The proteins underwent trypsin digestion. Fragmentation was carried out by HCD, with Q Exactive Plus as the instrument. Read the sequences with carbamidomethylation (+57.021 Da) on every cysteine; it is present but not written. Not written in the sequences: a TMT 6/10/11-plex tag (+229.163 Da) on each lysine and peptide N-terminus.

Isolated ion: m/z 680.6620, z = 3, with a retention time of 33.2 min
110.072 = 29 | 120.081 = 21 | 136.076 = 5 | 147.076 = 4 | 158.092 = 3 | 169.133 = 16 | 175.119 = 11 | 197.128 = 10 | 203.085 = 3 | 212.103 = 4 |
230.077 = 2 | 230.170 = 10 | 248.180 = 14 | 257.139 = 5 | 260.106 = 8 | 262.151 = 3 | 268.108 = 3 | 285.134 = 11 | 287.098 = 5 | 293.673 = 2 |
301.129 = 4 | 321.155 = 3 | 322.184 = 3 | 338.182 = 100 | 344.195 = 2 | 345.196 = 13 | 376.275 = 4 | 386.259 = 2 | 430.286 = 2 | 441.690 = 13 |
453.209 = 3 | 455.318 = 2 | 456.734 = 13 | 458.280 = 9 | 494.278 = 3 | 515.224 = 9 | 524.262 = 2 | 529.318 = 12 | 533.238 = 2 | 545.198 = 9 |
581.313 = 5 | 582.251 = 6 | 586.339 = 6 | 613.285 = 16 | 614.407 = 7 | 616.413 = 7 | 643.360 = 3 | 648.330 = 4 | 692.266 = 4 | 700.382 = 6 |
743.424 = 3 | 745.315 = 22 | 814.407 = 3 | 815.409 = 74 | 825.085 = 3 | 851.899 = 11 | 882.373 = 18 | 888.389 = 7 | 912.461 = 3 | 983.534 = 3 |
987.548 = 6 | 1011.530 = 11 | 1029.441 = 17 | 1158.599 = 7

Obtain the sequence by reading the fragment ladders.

Precursor m/z 680.6620 at 3+ works out to 2038.964 Da neutral mass.

The y-ion series, read from the C-terminus, with a start of 19.018 (water plus a proton):
y1 175.119: +156.101 = R
y2 338.182: +163.063 = Y
y3 453.209: +115.027 = D
y4 582.251: +129.042 = E
y5 745.315: +163.064 = Y
y6 882.373: +137.058 = H
y7 1029.441: +147.068 = F
Subtracting the last y ion from MH+: 1010.53 = a gap, left open

We read the b series from the N-terminus, starting from a proton (1.007):
b1 345.196: +344.189 = D with the terminal +229.16
b2 458.280: +113.084 = L/I
b3 529.318: +71.038 = A
b4 586.339: +57.021 = G
b5 643.360: +57.021 = G
b6 700.382: +57.022 = G
b7 815.409: +115.027 = D
b8 912.461: +97.052 = P
b9 1011.530: +99.069 = V
b10 1158.599: +147.069 = F

The matched sequence, DIAGGGDPVFHYEDYR, has a theoretical mass of 2038.959 Da. The steps do not tell L from I, so the letters chosen there are not shown by the ladders.

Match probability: 99%
Annotation: 110.072 (immonium H), 120.081 (immonium F), 136.076 (immonium Y), 158.092 (y1-17), 169.133 (internal PV-28), 175.119 (y1), 197.128 (internal PV), 230.077 (internal GGD), 230.170 (intact tag), 257.139 (internal FH-28), 285.134 (internal FH), 287.098 (internal GGGD), 301.129 (internal HY), 321.155 (y2-17), 338.182 (y2), 344.195 (internal PVF), 345.196 (b1), 430.286 (a2), 441.690 (y6^2+), 453.209 (y3), 458.280 (b2), 515.224 (y7^2+), 529.318 (b3), 545.198 (internal HYED), 582.251 (y4), 586.339 (b4), 613.285 (y9^2+), 643.360 (b5), 648.330 (b11^2+), 700.382 (b6), 745.315 (y5), 815.409 (b7), 851.899 (b14^2+), 882.373 (y6), 912.461 (b8), 983.534 (a9), 1011.530 (b9), 1029.441 (y7), 1158.599 (b10)